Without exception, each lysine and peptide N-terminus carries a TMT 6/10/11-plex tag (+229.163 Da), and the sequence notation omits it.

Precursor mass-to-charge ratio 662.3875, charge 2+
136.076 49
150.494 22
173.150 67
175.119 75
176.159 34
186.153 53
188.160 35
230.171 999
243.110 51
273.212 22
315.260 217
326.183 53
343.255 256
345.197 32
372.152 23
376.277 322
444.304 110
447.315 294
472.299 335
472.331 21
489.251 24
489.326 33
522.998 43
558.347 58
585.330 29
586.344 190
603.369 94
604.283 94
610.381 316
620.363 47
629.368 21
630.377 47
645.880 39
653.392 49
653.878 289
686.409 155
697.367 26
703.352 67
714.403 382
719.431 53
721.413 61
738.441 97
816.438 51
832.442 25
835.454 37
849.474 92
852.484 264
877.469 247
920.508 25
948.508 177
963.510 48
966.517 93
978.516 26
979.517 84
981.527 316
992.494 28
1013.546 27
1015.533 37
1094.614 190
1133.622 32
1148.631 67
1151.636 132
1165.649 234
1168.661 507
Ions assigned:
* 136.076 = immonium Y
* 230.171 = tag ion
* 243.110 = NQ internal
* 315.260 = a1
* 343.255 = b1
* 372.152 = ENQ internal
* 376.277 = y1
* 444.304 = a2
* 447.315 = y2
* 472.299 = b2
* 558.347 = a3
* 586.344 = b3
* 610.381 = y3
* 653.392 = precursor-H2O(2+)
* 653.878 = precursor-NH3(2+)
* 686.409 = a4
* 714.403 = b4
* 721.413 = y4-NH3
* 738.441 = y4
* 835.454 = y5-NH3
* 849.474 = a5
* 852.484 = y5
* 877.469 = b5
* 920.508 = a6
* 948.508 = b6
* 963.510 = y6-H2O
* 981.527 = y6
Putative peptide: LENQYAK
Probability: 0.99
Also possible: none close
Mods: only the fixed ones
Theoretical neutral mass: 1322.7600 Da
Explained intensity: 68%
Bond coverage: 6 of 6
Protein: Dystonin (DST, A0A8C0N4J9)
Protein positions: 871-877
Residues whose order the peaks leave open: none

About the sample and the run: The biological material was derived from Canis lupus familiaris. The sample: strain: MDCK-II. Proteins were subjected to digestion with trypsin. Tandem mass spectra were obtained on Orbitrap Fusion Lumos.